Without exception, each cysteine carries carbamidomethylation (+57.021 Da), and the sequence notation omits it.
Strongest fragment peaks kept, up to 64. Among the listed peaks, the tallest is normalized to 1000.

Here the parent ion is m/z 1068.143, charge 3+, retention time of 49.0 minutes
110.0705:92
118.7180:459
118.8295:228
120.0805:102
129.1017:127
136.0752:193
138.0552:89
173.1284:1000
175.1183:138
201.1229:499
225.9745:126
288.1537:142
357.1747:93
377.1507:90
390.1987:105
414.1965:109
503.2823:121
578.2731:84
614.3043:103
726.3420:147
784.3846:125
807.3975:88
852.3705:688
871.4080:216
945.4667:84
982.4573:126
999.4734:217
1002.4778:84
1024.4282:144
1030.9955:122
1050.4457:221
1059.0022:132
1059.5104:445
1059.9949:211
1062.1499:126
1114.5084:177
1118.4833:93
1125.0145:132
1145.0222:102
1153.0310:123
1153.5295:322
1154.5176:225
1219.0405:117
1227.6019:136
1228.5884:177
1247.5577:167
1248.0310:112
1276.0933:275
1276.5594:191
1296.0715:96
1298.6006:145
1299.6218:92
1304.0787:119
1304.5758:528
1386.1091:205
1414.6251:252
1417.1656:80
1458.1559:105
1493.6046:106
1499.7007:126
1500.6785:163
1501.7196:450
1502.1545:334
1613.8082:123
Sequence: TVSSGYGGGMGMGGGGFELSN[+0.9840]ALDQSSGHLNEK - 0.65; else another sequence or form - 0.35
Neutral mass: 3201.407 Da
Peak assignments: {"immonium H": 110.07, "immonium F": 120.08, "y1-H2O": 129.10, "immonium Y": 136.08, "a2": 173.13, "b2": 201.12, "b3": 288.15, "b4-H2O": 357.17, "y3": 390.20, "b5-H2O": 414.20, "y4": 503.28, "y11 2+": 614.30, "y7": 784.38, "y15 2+": 807.40, "y9-NH3": 982.46, "y9": 999.47, "y19 2+": 1002.48, "y20 2+": 1031.00, "y21 2+": 1059.51, "parent-H2O 3+": 1062.15, "y10": 1114.51, "y22 2+": 1125.01, "y23-NH3 2+": 1145.02, "y23 2+": 1153.53, "y24 2+": 1219.04, "y11": 1227.60, "y25 2+": 1247.56, "y27-NH3 2+": 1296.07, "y27 2+": 1304.58, "y28 2+": 1386.11, "y29 2+": 1414.63, "y30 2+": 1458.16, "y14": 1500.68, "y15": 1613.81}

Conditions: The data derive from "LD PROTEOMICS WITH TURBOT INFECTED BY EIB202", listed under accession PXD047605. The sample was sourced from Scophthalmus maximus. Experimental condition: material: liver lipid droplets; time: 48 hours post-injection; treatment: PBS injection (control). Proteins were digested with trypsin. Instrument = Q Exactive HF; fragmentation = HCD.